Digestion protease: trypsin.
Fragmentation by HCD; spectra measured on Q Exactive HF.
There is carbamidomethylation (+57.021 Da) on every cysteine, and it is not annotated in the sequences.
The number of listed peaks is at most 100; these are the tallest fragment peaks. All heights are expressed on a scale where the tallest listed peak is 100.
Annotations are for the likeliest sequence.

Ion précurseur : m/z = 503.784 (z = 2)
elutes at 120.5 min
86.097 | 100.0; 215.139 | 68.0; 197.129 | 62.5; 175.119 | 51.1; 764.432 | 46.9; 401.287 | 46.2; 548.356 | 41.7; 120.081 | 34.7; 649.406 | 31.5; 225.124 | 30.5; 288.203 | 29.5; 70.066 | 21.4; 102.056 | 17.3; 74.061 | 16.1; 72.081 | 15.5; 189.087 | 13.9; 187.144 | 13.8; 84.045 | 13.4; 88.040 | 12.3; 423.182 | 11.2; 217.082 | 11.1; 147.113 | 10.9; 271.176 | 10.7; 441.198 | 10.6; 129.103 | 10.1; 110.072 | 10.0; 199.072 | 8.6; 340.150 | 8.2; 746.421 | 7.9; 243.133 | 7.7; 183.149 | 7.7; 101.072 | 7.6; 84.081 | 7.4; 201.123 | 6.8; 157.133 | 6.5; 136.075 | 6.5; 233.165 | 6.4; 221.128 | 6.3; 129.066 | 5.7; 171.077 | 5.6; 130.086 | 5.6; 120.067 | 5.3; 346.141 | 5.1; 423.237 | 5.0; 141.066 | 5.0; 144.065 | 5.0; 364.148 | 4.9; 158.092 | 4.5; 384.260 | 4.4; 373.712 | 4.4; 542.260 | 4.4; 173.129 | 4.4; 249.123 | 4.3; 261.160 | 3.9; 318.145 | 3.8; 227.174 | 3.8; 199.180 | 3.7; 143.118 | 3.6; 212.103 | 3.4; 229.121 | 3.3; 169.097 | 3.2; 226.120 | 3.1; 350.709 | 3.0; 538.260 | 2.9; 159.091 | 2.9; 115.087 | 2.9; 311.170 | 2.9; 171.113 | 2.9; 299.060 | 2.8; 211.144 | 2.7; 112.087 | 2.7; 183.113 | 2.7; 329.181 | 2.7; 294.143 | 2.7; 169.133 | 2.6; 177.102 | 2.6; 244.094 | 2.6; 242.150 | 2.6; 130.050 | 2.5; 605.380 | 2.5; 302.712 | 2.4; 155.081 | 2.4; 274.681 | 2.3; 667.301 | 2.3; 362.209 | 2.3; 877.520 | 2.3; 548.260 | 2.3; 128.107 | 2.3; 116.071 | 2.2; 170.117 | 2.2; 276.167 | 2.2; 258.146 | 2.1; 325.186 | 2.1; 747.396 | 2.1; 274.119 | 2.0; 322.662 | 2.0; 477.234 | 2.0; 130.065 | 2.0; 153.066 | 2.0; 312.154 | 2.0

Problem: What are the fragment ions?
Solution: y1 +R (175.12) | y2 +L (288.20) | y3 +L (401.29) | y4 +F (548.36) | y4++ (274.68) | y5 +T (649.41) | y6 +D (764.43) | y7 +L (877.52) | b2 +EL (243.13) | y1-NH3 (158.09) | y2-NH3 (271.18) | y3-NH3 (384.26) | y6-H2O (746.42) | y6-NH3 (747.40) | y6-H2O++ (373.71) | b2-H2O (225.12) | b3-H2O (340.15) | b4-H2O (441.20) | a1 (102.06) | a2 (215.14) | internal-DT-CO (189.09) | internal-DT-H2O (199.07) | internal-LL-CO (199.18) | internal-LD-CO (201.12) | internal-DT (217.08) | internal-TF-CO (221.13) | internal-LL (227.17) | internal-LD (229.12) | internal-FL-CO (233.17) | internal-TF (249.12) | internal-FL (261.16) | internal-DTF-H2O (346.14) | internal-TFL (362.21) | internal-DTF (364.15) | internal-LDTF (477.23) | imm T (74.06) | imm E-H2O (84.05) | imm L/I (86.10) | imm D (88.04) | imm R-NH3 (112.09) | imm F (120.08)

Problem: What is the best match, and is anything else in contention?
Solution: ELDTFLLR (prob. 99%)

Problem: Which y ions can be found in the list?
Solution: y1, y2, y3, y4, y5, y6 and y7.

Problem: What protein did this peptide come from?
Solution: RNA helicase (C24H12.4, O17157, Caenorhabditis elegans), residues 512 to 519.

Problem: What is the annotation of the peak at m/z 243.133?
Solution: The peak at m/z 243.133 is the ion b2, which here means the first 2 residues (EL), charge 1+.